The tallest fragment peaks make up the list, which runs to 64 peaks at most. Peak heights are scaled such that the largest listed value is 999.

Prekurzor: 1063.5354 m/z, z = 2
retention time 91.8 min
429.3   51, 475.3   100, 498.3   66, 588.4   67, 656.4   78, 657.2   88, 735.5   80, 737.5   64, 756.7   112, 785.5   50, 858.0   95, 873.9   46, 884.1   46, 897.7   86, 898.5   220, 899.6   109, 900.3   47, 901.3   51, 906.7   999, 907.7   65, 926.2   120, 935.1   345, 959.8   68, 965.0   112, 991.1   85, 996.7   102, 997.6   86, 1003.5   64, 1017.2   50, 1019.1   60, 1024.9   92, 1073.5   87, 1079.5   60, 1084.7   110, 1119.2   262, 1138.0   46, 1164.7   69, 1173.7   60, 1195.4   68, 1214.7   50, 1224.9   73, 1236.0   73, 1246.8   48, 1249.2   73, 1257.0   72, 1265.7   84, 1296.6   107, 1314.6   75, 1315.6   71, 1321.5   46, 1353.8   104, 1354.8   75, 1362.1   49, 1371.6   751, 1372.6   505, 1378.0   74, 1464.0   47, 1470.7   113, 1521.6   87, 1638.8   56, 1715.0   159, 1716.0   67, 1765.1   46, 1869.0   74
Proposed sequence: AWGPPFVGTESVYFLSVNR, 99%
PTMs: none; Molecular formula: C101H144N24O27; Theoretical neutral mass: 2125.0633 Da; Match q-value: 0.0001; Species: Gallus gallus; Measured neutral mass: 2125.056 Da; Order taken from the database: A1-W2, P5-F6, T9-E10, S11-V12, S16-R19
Peaks accounted for: 906.7 = y(16)++; 1371.6 = y(12)+; 1372.6 = y(12)+ isotope; 935.1 = y(17)++; 898.5 = y(7)+; 1715.0 = y(15)+; 926.2 = y(17)-H2O++; 1470.7 = y(13)+; 1084.7 = y(9)+; 899.6 = y(7)+ isotope; 1296.6 = y(11)-H2O+; 1353.8 = y(12)-H2O+; 475.3 = y(4)+; 858.0 = y(15)++; 897.7 = y(16)-H2O++; 735.5 = y(6)+; 656.4 = b(6)+; 1314.6 = y(11)+; 1869.0 = y(17)+; 1315.6 = y(11)+ isotope; 1716.0 = y(15)+ isotope; 588.4 = y(5)+; 737.5 = b(7)-H2O+

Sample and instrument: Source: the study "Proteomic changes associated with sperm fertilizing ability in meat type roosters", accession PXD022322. The sample was obtained from Gallus gallus. Proteins were digested with trypsin. The mass spectrometer used for acquisition was LTQ Orbitrap Velos. Fragment m/z values are accurate only to about 0.5.